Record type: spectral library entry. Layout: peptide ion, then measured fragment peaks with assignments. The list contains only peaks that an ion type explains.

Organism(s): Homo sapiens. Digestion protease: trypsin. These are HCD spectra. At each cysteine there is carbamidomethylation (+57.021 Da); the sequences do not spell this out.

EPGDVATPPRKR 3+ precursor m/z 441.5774
-----
173.056 = 6 = int. GD
175.119 = 14 = y1
209.092 = 51 = b2-18
318.700 = 5 = y5-17^2
327.214 = 38 = y5^2
377.737 = 41 = y6^2
381.140 = 45 = b4-18
398.563 = 15 = y11^3
404.249 = 17 = y7-18^2
413.256 = 100 = y7^2
462.790 = 70 = y8^2
520.306 = 8 = y9^2
539.809 = 21 = y10-18^2
548.815 = 63 = y10^2
636.393 = 6 = y5-17
653.424 = 6 = y5
-----
Probability correct: 0.99

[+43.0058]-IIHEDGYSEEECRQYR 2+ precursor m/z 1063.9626
-----
175.119 = 17 = y1
267.108 = 8 = int. HE
338.181 = 5 = y2
382.135 = 15 = int. HED
407.239 = 12 = b3
466.240 = 8 = y3
495.217 = 5 = int. IHED
536.282 = 6 = b4
651.308 = 10 = b5
738.811 = 83 = y11^2
782.372 = 10 = y5
796.322 = 9 = y12^2
920.862 = 16 = y14-17^2
929.374 = 13 = y14^2
977.407 = 6 = y15-17^2
985.914 = 6 = y15^2
986.417 = 10 = y15^2 M+1
1023.434 = 5 = y7-17
1040.452 = 5 = y7
1054.951 = 5 = p-18^2
1055.448 = 100 = p-17^2
1239.501 = 10 = y9-17
1459.592 = 10 = y11-17
1476.615 = 17 = y11
1574.608 = 11 = y12-17
1703.655 = 13 = y13-17
-----
Probability correct: 0.99

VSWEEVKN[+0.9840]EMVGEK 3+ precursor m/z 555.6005
-----
102.055 = 56 = immonium E
129.102 = 55 = y1-18
130.086 = 16 = y1-17
147.113 = 30 = y1
159.091 = 36 = immonium W
159.112 = 39 = a2
187.107 = 38 = b2
333.178 = 19 = y3
646.806 = 20 = y11^2
647.306 = 20 = y11^2 M+1
692.321 = 14 = y6
712.328 = 32 = b6-18
739.845 = 47 = y12^2
783.361 = 100 = y13^2
807.353 = 30 = y7
935.454 = 23 = y8
-----
Probability correct: 0.99

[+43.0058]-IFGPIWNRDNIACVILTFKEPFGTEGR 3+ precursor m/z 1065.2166
-----
120.081 = 13 = immonium F
129.102 = 42 = a1
133.043 = 12 = immonium C(cam)
157.097 = 19 = b1
232.140 = 15 = y2
276.170 = 8 = a2
304.165 = 18 = b2
361.186 = 16 = b3
519.251 = 6 = y5
685.354 = 13 = b11^2
691.358 = 7 = y12^2
720.872 = 7 = b12^2
746.347 = 6 = y7-17
763.372 = 100 = y7
892.415 = 50 = y8
1020.509 = 39 = y9
1167.576 = 35 = y10
1256.611 = 13 = b10
1268.624 = 67 = y11
1369.701 = 12 = b11
1381.707 = 50 = y12
1417.219 = 6 = b24^2
1440.737 = 18 = b12
1445.733 = 10 = y25^2
1494.793 = 22 = y13
1519.269 = 8 = y26^2
1600.766 = 11 = b13
1671.829 = 9 = a14
1699.834 = 16 = b14
1753.880 = 7 = y15
1784.920 = 8 = a15
1812.918 = 7 = b15
-----
Probability correct: 0.99